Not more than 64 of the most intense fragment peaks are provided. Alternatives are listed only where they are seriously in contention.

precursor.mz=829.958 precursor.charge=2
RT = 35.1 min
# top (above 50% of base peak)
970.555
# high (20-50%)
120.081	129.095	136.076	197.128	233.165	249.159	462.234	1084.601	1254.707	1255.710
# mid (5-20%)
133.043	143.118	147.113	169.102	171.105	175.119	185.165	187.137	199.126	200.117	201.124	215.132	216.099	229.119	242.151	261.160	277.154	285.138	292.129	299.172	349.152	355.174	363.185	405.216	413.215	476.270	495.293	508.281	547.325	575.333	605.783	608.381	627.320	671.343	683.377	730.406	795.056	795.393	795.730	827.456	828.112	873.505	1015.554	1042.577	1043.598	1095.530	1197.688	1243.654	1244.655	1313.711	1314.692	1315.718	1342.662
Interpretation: IYQGLNPGGALVLSEK (prob. 0.99)
PTMs: none
Elemental formula: C75H123N19O23
Intensity explained: 52%
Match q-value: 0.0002
Organism: Escherichia coli
Neutral mass: 1657.901 Da
Order not fixed by the main ion series: I1-Y2, G8-L11, S14-E15
Fragment ions:
  147.11 y1 +K
  363.19 y3 +SE
  476.27 y4 +L
  575.33 y5 +V
  873.51 y9
  970.56 y10 +P
  1084.60 y11 +N
  1197.69 y12 +L
  1254.71 y13 +G
  277.15 b2 +IY
  405.22 b3 +Q
  462.23 b4 +G
  683.38 y14-NH3 2+
  671.34 b6-H2O
  249.16 a2
  201.12 int. LS
  242.15 int. GAL
  292.13 int. YQ
  299.17 int. QGL
  349.15 int. YQG
  413.22 int. QGLN
  495.29 int. PGGALV
  136.08 imm Y
  1255.71 y13 isotope

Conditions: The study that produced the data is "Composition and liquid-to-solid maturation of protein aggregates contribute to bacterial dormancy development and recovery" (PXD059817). The sample comes from Escherichia coli. Cells lysed by homogenizer and sonication; aggregate pellet washed with Triton X-100/deoxycholate, solubilized in 8 M urea, reduced, alkylated, trypsin digested, C18 cleaned; nano-LC C18 reverse phase, Q Exactive HF positive mode DDA top 10. Experimental condition: material: cells; extract: insoluble protein aggregates (detergent-washed pellet). The proteins were cleaved with trypsin. The mass spectrometer used for acquisition was Q Exactive HF.